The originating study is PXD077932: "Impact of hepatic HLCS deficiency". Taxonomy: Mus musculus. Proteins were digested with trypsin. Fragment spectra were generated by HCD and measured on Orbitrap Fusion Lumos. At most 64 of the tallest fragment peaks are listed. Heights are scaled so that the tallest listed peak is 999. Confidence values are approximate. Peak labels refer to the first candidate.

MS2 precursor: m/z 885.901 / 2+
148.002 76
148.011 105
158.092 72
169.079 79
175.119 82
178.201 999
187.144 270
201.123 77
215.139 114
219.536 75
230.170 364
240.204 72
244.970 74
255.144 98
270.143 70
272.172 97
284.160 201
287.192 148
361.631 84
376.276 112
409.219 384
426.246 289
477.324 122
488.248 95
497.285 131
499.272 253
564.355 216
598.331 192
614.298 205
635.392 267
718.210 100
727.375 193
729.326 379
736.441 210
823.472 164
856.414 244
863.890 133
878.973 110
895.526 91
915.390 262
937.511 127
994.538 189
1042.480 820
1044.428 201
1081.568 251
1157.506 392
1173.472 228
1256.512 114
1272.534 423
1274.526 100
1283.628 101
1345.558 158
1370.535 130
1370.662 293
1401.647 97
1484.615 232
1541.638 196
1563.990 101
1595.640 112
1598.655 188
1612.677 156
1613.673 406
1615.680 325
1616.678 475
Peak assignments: 175.12: y(1) +R | 272.17: y(2) +P | 426.25: y(4) +PG | 497.29: y(5) +A | 598.33: y(6) +T | 727.38: y(7) +E | 856.41: y(8) +E | 1042.48: y(10) +GE | 1157.51: y(11) +D | 1272.53: y(12) +D | 1484.62: y(14) +PD | 287.19: b(1) +(+229.16)-G | 499.27: b(3) +PD | 614.30: b(4) +D | 729.33: b(5) +D | 915.39: b(7) +GE | 1044.43: b(8) +E | 1173.47: b(9) +E | 1274.53: b(10) +T | 1345.56: b(11) +A | 158.09: y(1)-NH3 | 255.14: y(2)-NH3 | 409.22: y(4)-NH3 | 1370.54: y(13)-NH3 | 1256.51: b(10)-H2O | 270.14: int(TAP) | 230.17: intact tag
Peptide call: (+229.16)-GPDDDGEEETAPGPR
Match probability: 99%
Theoretical neutral mass: 1769.7907 Da; Matched intensity: 48%; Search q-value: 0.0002; From protein: Protein tweety homolog 3 (Ttyh3, Q6P5F7); Position in protein: 418-432; Organism: Mus musculus; Order not shown by the fragments: P2-D3, G6-E7, P12-G13